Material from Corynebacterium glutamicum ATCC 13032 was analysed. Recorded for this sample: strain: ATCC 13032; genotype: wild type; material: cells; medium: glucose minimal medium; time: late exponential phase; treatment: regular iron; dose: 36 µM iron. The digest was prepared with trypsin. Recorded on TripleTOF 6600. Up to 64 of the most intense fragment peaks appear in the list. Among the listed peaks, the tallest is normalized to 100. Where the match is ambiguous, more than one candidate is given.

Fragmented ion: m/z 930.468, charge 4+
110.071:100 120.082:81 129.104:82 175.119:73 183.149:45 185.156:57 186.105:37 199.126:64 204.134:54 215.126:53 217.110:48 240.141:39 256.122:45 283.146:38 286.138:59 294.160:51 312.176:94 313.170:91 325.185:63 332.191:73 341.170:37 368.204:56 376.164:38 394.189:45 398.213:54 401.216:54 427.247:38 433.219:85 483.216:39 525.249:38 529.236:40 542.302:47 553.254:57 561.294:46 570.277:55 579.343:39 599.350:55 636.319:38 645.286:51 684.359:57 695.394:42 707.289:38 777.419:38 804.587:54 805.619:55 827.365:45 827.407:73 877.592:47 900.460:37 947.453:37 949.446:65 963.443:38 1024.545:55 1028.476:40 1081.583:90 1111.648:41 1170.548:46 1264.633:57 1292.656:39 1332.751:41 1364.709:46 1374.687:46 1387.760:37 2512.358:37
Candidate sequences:
  RFEHAADTQNFGEELGRHLEAGDVVILDGPLGAGK (weak)
Precursor neutral mass: 3717.843 Da
Assignments:
immonium H: 110.071
immonium F: 120.082
y2: 204.134
b3++: 217.110
internal LDG: 286.138
internal GPLG: 325.185
y4: 332.191
b3: 433.219
b4-NH3: 553.254
b4: 570.277
y7: 599.350
b7: 827.365